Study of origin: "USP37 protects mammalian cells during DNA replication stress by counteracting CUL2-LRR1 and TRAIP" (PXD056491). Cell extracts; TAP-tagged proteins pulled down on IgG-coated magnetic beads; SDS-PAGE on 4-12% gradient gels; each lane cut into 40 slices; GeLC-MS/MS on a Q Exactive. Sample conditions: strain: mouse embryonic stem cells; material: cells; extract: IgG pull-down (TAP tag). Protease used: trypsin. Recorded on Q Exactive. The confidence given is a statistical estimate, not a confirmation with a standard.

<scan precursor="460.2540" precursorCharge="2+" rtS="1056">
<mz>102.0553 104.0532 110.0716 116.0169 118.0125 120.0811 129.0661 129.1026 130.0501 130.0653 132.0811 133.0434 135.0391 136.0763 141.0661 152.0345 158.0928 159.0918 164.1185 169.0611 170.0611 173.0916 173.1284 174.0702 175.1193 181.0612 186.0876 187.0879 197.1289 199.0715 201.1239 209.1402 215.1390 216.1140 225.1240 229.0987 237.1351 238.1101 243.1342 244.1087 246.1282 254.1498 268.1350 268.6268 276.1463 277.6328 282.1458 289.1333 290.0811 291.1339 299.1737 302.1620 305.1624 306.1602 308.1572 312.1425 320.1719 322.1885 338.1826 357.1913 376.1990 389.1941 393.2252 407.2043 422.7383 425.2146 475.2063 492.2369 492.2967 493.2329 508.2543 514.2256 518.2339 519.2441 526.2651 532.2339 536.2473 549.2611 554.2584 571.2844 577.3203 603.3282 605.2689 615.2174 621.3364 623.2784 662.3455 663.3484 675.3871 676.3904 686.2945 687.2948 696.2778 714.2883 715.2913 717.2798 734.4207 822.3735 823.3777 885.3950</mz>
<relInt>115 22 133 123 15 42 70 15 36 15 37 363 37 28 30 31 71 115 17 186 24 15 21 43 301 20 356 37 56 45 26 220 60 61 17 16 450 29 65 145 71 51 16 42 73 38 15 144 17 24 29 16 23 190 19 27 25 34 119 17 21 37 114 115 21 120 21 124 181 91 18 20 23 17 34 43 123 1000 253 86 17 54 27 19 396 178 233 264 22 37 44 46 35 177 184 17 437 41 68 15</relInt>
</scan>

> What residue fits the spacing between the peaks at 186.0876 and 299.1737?
They sit 113.0861 apart, and that matches leucine or isoleucine (L/I) (residue mass 113.0841).

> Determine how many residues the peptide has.
A total of 8 residues.

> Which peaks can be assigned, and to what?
[(175.1193, "y1"), (322.1885, "y2"), (393.2252, "y3"), (492.2967, "y4"), (621.3364, "y5"), (734.4207, "y6"), (186.0876, "b2"), (299.1737, "b3"), (305.1624, "y2-NH3"), (376.1990, "y3-NH3"), (603.3282, "y5-H2O"), (422.7383, "y7-H2O(2+)"), (169.0611, "b2-NH3"), (282.1458, "b3-NH3"), (158.0928, "a2"), (102.0553, "Imm-E"), (120.0811, "Imm-F")]

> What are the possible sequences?
#1 GQIEVAFR | 0.99
Probably co-isolated: HVTSEC(cam)LGWMR, 3+, precursor 459.21. Ions: b2 237.1351, y2 306.1602, b3 338.1826, b4 425.2146, y3 492.2369, y4 549.2611, b5 554.2584, y5 662.3455, b6 714.2883, y6 822.3735